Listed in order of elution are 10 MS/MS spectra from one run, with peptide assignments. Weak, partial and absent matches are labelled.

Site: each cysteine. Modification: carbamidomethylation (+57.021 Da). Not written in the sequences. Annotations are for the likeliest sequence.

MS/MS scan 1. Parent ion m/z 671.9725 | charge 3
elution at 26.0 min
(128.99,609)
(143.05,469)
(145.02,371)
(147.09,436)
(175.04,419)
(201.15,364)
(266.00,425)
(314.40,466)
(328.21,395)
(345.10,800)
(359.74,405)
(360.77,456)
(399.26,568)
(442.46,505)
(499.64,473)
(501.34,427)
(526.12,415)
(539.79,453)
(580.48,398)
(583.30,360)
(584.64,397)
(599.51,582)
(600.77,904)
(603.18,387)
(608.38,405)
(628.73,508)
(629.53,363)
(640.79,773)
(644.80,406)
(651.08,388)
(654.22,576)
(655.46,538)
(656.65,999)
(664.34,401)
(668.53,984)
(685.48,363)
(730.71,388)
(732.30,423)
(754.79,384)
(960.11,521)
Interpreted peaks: none
First choice: no confident match
Measured neutral mass: 2012.896 Da

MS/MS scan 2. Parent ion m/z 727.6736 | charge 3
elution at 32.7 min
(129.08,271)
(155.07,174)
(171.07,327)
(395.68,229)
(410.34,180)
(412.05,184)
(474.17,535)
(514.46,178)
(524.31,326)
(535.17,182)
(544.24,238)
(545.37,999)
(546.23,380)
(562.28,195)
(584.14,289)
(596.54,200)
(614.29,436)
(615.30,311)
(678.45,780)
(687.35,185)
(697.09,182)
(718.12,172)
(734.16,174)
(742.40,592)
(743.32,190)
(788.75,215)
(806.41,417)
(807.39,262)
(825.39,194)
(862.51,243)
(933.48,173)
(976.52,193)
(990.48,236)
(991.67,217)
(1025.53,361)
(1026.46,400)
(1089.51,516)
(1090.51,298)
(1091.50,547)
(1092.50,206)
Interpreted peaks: none
First choice: no peptide assigned
Measured neutral mass: 2179.999 Da

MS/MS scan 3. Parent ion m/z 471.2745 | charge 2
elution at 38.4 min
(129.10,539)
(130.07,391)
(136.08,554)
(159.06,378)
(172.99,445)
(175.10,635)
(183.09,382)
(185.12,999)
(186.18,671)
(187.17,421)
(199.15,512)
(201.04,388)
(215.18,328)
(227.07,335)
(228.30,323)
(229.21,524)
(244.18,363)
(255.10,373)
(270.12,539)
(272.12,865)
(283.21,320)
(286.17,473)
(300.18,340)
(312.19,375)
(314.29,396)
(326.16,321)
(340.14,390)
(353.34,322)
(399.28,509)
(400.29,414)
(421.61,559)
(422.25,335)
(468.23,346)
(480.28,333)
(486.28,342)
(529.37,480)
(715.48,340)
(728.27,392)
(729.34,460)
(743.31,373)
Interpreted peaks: none
First choice: unassigned
Measured neutral mass: 940.534 Da

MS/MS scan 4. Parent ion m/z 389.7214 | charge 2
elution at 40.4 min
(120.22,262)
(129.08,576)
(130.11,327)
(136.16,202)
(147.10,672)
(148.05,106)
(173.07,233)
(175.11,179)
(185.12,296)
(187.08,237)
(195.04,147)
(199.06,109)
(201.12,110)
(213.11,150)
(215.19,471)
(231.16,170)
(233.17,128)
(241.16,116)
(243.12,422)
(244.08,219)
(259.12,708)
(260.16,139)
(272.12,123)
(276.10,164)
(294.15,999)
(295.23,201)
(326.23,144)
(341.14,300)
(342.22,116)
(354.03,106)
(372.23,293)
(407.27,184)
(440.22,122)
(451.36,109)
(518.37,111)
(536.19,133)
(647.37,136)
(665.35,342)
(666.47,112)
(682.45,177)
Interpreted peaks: none
First choice: unidentified
Measured neutral mass: 777.428 Da

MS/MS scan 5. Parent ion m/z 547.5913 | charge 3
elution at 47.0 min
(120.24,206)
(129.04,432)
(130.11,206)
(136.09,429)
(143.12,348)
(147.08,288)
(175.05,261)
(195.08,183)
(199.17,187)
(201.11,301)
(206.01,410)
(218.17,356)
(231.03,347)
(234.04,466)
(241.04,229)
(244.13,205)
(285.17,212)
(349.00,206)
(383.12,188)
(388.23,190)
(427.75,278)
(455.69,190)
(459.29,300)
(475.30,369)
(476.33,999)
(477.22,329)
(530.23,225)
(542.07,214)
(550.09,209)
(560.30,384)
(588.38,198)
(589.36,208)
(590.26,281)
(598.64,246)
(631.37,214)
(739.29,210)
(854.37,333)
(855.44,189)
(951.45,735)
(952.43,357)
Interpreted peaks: none
First choice: not identified
Measured neutral mass: 1639.752 Da

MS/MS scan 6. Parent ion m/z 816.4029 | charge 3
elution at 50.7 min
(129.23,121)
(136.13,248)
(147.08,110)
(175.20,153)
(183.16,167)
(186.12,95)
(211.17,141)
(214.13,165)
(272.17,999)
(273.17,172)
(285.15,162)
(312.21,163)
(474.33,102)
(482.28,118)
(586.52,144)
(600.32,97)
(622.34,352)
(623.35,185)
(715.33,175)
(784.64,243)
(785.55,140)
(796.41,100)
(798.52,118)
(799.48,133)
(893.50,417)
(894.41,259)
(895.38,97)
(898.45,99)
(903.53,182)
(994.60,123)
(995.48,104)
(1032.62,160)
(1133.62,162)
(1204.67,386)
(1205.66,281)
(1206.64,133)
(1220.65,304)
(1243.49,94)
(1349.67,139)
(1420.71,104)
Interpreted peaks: 175.20 = y1, 796.41 = y7, 893.50 = y8, 994.60 = y9, 1204.67 = y11, 715.33 = b7, 1243.49 = b13, 622.34 = b13++, 898.45 = b10-H2O, 272.17 = y2 or b3, 894.41 = y8 isotope, 1205.66 = y11 isotope
First choice: VDGSNLEGGSQQAPLTPPNTPDPR (confidence 90%)
Modified residues: none
Monoisotopic mass: 2446.1724 Da
From protein: Myozenin-2 (MYOZ2, Q9NPC6)
Measured neutral mass: 2446.187 Da

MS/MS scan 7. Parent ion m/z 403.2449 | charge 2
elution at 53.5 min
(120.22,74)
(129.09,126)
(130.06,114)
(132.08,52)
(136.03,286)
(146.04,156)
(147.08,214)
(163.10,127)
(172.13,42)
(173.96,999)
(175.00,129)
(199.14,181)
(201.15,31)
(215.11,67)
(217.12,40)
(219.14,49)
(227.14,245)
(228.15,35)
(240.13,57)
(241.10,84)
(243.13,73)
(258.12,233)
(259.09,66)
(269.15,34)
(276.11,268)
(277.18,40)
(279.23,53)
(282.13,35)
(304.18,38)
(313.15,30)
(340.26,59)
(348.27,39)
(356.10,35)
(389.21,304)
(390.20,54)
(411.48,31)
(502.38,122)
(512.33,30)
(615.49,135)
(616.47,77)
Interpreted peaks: 147.08 = y1, 389.21 = y3, 502.38 = y4, 304.18 = b3, 129.09 = y1-H2O, 258.12 = y2-H2O, 512.33 = b5-H2O, 219.14 = a2, 276.11 = y2 or a3, 120.22 = imm F, 390.20 = y3 isotope
First choice: VFGILEK (confidence 65%) or none of these (confidence 35%)
Measured neutral mass: 804.475 Da

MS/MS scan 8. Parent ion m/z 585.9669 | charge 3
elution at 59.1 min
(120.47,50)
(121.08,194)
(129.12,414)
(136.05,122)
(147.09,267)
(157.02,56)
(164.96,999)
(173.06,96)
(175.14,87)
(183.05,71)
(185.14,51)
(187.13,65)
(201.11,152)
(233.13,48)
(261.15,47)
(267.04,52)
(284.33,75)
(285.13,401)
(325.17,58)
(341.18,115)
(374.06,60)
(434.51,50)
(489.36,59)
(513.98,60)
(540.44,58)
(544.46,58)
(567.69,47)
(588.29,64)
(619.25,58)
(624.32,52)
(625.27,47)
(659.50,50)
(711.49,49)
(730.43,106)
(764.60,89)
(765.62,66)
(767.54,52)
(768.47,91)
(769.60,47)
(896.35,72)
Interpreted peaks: none
First choice: no peptide assigned
Measured neutral mass: 1754.879 Da

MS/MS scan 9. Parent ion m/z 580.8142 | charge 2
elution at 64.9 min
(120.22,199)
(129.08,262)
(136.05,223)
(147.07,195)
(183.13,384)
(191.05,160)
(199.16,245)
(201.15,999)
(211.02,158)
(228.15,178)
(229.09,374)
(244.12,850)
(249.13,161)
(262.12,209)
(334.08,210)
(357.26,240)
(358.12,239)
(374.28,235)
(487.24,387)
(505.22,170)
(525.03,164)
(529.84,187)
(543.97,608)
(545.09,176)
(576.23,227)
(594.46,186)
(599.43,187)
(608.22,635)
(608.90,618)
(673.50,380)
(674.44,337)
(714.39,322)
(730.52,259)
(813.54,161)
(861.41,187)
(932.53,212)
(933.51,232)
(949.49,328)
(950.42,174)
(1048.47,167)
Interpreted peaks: 147.07 = y1, 244.12 = y2, 357.26 = y3, 599.43 = y5, 714.39 = y6, 861.41 = y7, 932.53 = y8, 229.09 = b2, 129.08 = y1-H2O, 211.02 = b2-H2O, 201.15 = a2, 120.22 = imm F
First choice: EVAFDLEIPK (confidence 95%)
Modified residues: none
Monoisotopic mass: 1159.6125 Da
From protein: Inter-alpha-trypsin inhibitor heavy chain H1 (ITIH1, P19827)
Measured neutral mass: 1159.614 Da

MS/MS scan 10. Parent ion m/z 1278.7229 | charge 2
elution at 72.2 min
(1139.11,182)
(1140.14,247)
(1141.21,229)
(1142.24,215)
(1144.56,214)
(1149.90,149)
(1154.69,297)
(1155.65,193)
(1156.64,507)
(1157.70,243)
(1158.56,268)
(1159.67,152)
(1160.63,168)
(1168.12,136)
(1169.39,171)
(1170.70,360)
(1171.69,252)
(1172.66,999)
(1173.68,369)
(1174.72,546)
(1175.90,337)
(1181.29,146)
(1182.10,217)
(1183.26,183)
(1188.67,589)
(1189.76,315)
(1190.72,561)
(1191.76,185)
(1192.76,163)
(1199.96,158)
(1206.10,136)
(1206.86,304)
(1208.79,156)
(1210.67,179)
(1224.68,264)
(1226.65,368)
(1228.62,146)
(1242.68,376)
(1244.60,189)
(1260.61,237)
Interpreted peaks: none
First choice: no confident match
Measured neutral mass: 2555.431 Da

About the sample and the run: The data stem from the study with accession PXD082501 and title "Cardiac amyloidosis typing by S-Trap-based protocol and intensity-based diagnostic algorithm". Origin (species): Homo sapiens. Experimental condition: material: endomyocardial biopsy, amyloid-rich microdissected area; clinical group: cardiac amyloidosis; extract: S-Trap tryptic digest. Peptides were produced with trypsin as the protease. Fragment spectra were generated by HCD and measured on Orbitrap Fusion. Fragment masses are of low resolution, good to about 0.5 m/z.